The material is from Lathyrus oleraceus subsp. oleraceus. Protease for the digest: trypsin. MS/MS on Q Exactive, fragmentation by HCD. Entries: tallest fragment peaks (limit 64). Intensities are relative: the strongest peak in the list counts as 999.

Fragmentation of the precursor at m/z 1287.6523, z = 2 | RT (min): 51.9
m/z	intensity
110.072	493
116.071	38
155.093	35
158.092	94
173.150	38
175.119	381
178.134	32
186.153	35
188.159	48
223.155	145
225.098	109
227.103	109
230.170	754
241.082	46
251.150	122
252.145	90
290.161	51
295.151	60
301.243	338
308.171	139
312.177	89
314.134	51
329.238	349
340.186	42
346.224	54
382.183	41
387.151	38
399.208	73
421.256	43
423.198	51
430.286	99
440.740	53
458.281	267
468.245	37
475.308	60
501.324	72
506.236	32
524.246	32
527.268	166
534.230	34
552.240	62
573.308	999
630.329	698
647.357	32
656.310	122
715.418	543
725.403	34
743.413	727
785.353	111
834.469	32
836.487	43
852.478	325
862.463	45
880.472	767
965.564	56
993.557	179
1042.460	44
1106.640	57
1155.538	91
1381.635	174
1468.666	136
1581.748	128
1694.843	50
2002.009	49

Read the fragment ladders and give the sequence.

The neutral mass is 2573.290 Da for the 2+ precursor at m/z 1287.6523.

y series, read from the C-terminus, starting from water plus a proton (19.018):
y1 175.119: +156.101 = R
y2 312.177: +137.058 = H
y3 399.208: +87.031 = S
y4 527.268: +128.060 = Q
y5 656.310: +129.042 = E
y6 785.353: +129.043 = E
y8 1042.460: +257.107 = a gap consistent with A + W, or E + Q
y9 1155.538: +113.078 = L/I
y11 1381.635: +226.097 = a gap consistent with E + P
y12 1468.666: +87.031 = S
y13 1581.748: +113.082 = L/I
y14 1694.843: +113.095 = L/I
y? 2002.009: +307.166 = a stretch that the mass alone does not identify
Spacing between the final y ion and MH+: 572.29 = a stretch that the mass alone does not identify

Reading the b ions from the N-terminus, with a proton (1.007) as the start:
b1 329.238: +328.231 = V with the terminal +229.16
b2 458.281: +129.043 = E
b3 573.308: +115.027 = D
b4 630.329: +57.021 = G
b5 743.413: +113.084 = L/I
b6 880.472: +137.059 = H
b7 993.557: +113.085 = L/I
b8 1106.640: +113.083 = L/I

From these steps alone: [TMT6plex]-VEDGLHLLS{226.097}L{257.107}EEQSHR. I and L are not distinguished.

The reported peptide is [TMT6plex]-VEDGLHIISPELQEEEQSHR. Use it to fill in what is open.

226.097 = PE (calculated 226.095)
257.107 = QE (calculated 257.101)
Calculated mass 2573.292 Da; observed 2573.290 Da.

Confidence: very strong, 99%
Fragment ions:
ion	m/z
immonium H	110.072
y1-NH3	158.092
y1	175.119
internal-LH-CO	223.155
internal-SH	225.098
internal-PE	227.103
whole tag	230.170
internal-LH	251.150
y2-NH3	295.151
a1	301.243
internal-GLH	308.171
y2	312.177
internal-SPE	314.134
b1	329.238
internal-PEL	340.186
y3-NH3	382.183
internal-QEE	387.151
y3	399.208
internal-GLHI	421.256
internal-DGLH	423.198
a2	430.286
b2	458.281
internal-PELQ	468.245
y4	527.268
b3	573.308
b4	630.329
y5	656.310
a5	715.418
b5-H2O	725.403
b5	743.413
y6	785.353
a6	852.478
b6-H2O	862.463
b6	880.472
a7	965.564
b7	993.557
y8	1042.460
b8	1106.640
y9	1155.538
y11	1381.635
y12	1468.666
y13	1581.748
y14	1694.843
y17	2002.009